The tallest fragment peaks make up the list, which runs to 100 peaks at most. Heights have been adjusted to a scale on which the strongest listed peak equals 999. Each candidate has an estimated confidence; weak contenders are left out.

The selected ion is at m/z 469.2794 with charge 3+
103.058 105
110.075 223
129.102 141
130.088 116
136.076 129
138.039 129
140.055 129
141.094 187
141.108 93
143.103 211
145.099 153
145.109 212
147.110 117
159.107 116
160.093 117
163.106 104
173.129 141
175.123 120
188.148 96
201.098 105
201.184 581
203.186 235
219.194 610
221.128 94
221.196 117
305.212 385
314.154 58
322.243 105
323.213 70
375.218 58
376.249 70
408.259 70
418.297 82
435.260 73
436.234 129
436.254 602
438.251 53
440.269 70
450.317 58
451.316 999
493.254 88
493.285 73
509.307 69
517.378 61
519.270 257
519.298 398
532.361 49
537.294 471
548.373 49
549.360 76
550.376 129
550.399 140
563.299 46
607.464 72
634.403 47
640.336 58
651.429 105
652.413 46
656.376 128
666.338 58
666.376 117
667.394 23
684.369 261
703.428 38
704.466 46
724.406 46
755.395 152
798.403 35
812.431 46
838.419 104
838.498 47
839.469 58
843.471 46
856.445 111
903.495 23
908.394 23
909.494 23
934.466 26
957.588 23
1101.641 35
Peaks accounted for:
intact tag 305.212
a1 408.259
b1 436.254
y1 451.316
a2 509.307
b2-18 519.298
b2 537.294
y2 550.376
y3-17 634.403
y3 651.429
a3 656.376
b3 684.369
y4-18 704.466
b4 755.395
b5-18 838.419
b5 856.445
Proposed peptides:
- (itraq8)-MTFATVK(itraq8) | 0.99
Mods: an iTRAQ 8-plex tag on the N-terminus and an iTRAQ 8-plex tag on K7 | Precursor mass error: -6.9 ppm | Share of listed intensity explained: 37% | Neutral mass: 1404.816 Da | Order not shown by the fragments: none

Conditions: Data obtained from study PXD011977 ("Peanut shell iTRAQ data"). The sample is from Arachis hypogaea. The sample: run type: fraction series; material: shell; extract: high-pH reversed-phase peptide fraction; itraq channels: mixed treatment conditions. Digestion enzyme: trypsin. Data acquired on TripleTOF 5600.